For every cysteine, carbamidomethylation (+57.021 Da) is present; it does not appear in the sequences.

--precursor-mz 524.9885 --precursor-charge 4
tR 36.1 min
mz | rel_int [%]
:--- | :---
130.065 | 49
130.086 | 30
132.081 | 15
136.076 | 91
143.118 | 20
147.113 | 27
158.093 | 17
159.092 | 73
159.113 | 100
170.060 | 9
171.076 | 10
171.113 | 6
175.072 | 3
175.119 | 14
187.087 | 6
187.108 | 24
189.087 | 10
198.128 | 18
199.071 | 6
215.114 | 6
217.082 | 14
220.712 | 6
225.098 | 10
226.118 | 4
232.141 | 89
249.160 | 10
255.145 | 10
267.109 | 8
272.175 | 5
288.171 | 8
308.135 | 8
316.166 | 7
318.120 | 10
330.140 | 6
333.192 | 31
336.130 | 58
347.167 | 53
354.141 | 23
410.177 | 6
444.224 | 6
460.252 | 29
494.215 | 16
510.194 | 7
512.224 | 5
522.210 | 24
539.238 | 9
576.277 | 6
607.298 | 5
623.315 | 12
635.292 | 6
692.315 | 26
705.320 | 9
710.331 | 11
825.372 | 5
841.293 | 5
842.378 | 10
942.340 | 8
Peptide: ESHWIGLTDSEHENEWK
ID confidence: 0.99
Molecular formula: C92H129N25O32
Precursor mass error: +0.6 ppm
Share of listed intensity explained: 35%
Peak assignments: 130.09: y1-NH3+, 147.11: y1+, 159.09: Imm-W, 189.09: a2+, 199.07: b2-H2O+, 217.08: b2+, 316.17: y2-NH3+, 333.19: y2+, 336.13: b3-H2O+, 354.14: b3+, 444.22: y3-H2O+, 510.19: int EHEN, 522.21: b4-H2O+, 576.28: y4+, 635.29: b5-H2O+, 692.32: b6-H2O+, 705.32: y5+, 710.33: b6+, 842.38: y6+

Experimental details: The sample material stems from Equus caballus. Digestion enzyme: trypsin. Data were collected on Q Exactive.